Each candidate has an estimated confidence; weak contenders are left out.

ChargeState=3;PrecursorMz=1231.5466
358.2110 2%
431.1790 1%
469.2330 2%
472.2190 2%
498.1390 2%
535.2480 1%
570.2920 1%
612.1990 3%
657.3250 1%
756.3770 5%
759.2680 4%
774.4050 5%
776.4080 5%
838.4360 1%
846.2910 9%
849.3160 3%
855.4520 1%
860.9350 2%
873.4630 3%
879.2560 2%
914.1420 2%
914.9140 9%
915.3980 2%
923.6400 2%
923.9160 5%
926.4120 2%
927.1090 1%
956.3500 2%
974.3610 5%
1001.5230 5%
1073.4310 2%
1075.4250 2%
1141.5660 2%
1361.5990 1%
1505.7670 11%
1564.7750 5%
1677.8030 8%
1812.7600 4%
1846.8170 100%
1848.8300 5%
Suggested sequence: QKDC(cam)VVVWGEC(cam)NHSFHNC(cam)C(cam)MSLWVKQNNR - weak
Precursor neutral mass: 3691.618 Da
Ion assignments: internal VWGE at 472.2190, b15-H2O++ at 914.9140, b15-NH3++ at 915.3980, b15++ at 923.9160, b11+ at 1361.5990, b15+ at 1846.8170

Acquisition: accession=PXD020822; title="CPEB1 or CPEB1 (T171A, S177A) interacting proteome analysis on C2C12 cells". Origin (species): Mus musculus. Conditions of this sample: strain: C2C12; material: myoblast cells; treatment: mVenus antibody immunoprecipitation; time: 48 hours after transfection; medium: DMEM with 10% fetal bovine serum. The peptides come from proteins digested with trypsin. Acquisition instrument: timsTOF Pro.